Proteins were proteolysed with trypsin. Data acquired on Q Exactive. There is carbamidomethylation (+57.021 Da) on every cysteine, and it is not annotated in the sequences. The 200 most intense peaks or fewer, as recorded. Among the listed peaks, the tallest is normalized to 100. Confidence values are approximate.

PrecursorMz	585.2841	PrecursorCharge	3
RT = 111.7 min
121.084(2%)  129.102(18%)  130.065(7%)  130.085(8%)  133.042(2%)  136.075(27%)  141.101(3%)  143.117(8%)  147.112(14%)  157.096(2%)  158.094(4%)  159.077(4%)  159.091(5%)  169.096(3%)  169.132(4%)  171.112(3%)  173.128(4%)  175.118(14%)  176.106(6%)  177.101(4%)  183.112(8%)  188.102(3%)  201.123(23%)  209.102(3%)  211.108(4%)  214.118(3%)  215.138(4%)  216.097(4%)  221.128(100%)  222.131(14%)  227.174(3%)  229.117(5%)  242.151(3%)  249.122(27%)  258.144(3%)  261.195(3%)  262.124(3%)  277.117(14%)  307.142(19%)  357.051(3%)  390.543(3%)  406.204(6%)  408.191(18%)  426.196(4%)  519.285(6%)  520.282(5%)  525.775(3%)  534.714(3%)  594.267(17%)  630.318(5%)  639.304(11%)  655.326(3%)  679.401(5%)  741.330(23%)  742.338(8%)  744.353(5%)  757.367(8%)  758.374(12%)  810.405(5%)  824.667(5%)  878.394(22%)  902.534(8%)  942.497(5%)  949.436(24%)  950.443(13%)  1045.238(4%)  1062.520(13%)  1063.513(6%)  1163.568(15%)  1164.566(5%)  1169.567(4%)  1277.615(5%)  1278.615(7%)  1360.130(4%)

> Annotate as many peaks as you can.
y1 +K at 147.112; y2 +C at 307.142; y3 +T at 408.191; y4 +W at 594.267; y5 +F at 741.330; y6 +H at 878.394; y7 +A at 949.436; y8 +L at 1062.520; y9 +T at 1163.568; y10 +N at 1277.615; y10²⁺ at 639.304; b2 +TF at 249.122; y1-H2O at 129.102; y1-NH3 at 130.085; y12-H2O²⁺ at 744.353; a2 at 221.128; internal NT-CO at 188.102; internal EV-CO at 201.123; internal AH at 209.102; internal EV-H2O at 211.108; internal VN at 214.118; internal TL at 215.138; internal NT at 216.097; internal EV at 229.117; internal FE at 277.117; Imm-C(cam) at 133.042; Imm-W at 159.091; a2 M+1 at 222.131; y5 M+1 at 742.338; y7 M+1 at 950.443; y9 M+1 at 1164.566; y10 M+1 at 1278.615

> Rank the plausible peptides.
- TFEVNTLAHFWTCK (99%)

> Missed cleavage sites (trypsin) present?
None were missed.

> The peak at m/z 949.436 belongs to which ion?
The ion at m/z 949.436 is y7, corresponding to the last 7 residues (AHFWTCK), charge 1+.